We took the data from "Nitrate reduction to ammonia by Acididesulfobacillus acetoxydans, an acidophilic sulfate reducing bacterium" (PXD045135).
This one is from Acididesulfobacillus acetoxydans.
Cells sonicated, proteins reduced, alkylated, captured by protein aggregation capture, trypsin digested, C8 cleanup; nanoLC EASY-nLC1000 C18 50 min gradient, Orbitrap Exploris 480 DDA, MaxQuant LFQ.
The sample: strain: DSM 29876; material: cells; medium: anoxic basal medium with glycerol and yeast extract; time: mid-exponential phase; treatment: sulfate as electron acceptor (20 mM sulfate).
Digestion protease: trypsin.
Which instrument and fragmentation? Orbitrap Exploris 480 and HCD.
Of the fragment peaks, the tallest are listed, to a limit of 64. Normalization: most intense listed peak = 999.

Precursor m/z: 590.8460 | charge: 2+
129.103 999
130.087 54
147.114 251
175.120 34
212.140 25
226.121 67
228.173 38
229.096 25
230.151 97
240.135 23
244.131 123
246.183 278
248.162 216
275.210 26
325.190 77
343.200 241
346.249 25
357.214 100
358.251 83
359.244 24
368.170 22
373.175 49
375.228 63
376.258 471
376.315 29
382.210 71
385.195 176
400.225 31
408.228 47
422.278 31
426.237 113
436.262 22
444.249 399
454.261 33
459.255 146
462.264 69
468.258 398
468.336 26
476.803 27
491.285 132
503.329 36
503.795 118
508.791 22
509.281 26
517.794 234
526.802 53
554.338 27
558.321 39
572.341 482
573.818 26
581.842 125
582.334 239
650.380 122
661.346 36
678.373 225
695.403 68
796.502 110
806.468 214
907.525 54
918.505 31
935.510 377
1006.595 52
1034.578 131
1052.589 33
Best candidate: NNRPPVKEVK (99%)
Chemical formula: C51H89N17O15 | Calculated monoisotopic mass: 1179.6724 Da | Mass error: +4.3 ppm | Share of listed intensity explained: 56% | Cleavages seen: 6 of 9 | Observed mass: 1179.677 Da
Peak identities:
y1-H2O: 129.103
y1-NH3: 130.087
y1: 147.114
y2-H2O: 228.173
b2: 229.096
y2: 246.183
y3-H2O: 357.214
b3-NH3: 368.170
y3: 375.228
b3: 385.195
int PPVK: 422.278
b8-H2O^2+: 459.255
b8^2+: 468.258
y8^2+: 476.803
y4: 503.329
b9-H2O^2+: 508.791
b9-NH3^2+: 509.281
b9^2+: 517.794
precursor-H2O^2+: 581.842
precursor-NH3^2+: 582.334
a6: 650.380
b6-NH3: 661.346
b6: 678.373
y7: 796.502
b7: 806.468
b8: 935.510
b9: 1034.578